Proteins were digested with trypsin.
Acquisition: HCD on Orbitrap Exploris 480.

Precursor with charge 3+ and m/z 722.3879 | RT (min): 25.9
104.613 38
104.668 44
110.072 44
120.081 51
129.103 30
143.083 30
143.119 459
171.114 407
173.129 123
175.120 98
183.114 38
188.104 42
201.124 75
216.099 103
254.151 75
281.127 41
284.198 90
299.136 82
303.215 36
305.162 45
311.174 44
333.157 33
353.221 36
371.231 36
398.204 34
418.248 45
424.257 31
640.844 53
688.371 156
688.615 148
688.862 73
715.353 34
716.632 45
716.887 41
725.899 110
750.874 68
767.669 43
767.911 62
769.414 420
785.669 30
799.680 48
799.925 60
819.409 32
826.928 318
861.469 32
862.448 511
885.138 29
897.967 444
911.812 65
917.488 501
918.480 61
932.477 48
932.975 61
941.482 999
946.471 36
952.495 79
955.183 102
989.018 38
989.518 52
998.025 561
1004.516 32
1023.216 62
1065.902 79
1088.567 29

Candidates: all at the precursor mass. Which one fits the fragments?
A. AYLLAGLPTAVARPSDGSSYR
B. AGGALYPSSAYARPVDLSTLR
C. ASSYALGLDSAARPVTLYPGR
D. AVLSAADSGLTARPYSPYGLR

Chosen: D (AVLSAADSGLTARPYSPYGLR). How many b and y ions does each candidate match? 1 for A, 1 for B, 1 for C and 13 for D.

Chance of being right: 99%
Assigned peaks: y18++ = 941.482, y19++ = 998.025, y16++ = 862.448, a2 = 143.119, y17++ = 897.967, y14++ = 769.414, b2 = 171.114, y15++ = 826.928, internal LS-CO = 173.129, y13++ = 725.899, y1 = 175.120, b3 = 284.198, y8 = 952.495, internal LS = 201.124, y18-NH3++ = 932.975, y11++ = 640.844, y19-NH3++ = 989.518, y18-H2O++ = 932.477, y13-H2O++ = 716.887, internal LS-H2O = 183.114, y19-H2O++ = 989.018, b4 = 371.231, b4-H2O = 353.221, b5-H2O = 424.257, internal AA = 143.083